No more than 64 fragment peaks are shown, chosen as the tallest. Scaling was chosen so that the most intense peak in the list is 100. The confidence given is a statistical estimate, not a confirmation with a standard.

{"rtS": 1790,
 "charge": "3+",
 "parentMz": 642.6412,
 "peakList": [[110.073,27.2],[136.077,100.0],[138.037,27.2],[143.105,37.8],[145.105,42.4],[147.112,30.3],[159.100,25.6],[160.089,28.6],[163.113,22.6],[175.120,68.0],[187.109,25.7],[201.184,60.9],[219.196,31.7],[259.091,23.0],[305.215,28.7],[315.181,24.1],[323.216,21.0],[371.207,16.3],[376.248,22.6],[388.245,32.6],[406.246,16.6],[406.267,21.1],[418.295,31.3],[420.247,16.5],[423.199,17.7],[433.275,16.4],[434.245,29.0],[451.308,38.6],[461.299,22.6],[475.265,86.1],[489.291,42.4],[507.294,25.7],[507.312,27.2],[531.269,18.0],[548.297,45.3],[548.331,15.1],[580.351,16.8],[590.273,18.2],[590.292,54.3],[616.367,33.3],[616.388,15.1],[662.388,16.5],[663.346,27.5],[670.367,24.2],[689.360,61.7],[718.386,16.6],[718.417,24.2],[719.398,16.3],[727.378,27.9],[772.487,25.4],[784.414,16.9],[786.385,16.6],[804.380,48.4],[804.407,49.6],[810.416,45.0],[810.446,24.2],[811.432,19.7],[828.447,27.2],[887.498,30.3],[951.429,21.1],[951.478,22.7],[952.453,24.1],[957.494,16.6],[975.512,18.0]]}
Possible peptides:
- [+304.2054]-TTYGTFFDVDSNVR, 0.99
Calculated mass: 1924.9474 Da
Share of listed intensity explained: 34%
Bond coverage: 10 of 13
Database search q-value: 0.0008
Peaks accounted for:
immonium Y 136.077
y1 175.120
cleaved tag 305.215
y3-NH3 371.207
b1 406.267
y4 475.265
b2-H2O 489.291
b2 507.312
y5 590.292
b3 670.367
y6 689.360
y7-H2O 786.385
y7 804.380
b5 828.447
b6-H2O 957.494
b6 975.512

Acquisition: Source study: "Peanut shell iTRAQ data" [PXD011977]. Sample origin: Arachis hypogaea. Sample conditions: run type: fraction series; material: shell; extract: high-pH reversed-phase peptide fraction; itraq channels: mixed treatment conditions. The peptides result from digestion with trypsin. Data acquired on TripleTOF 5600.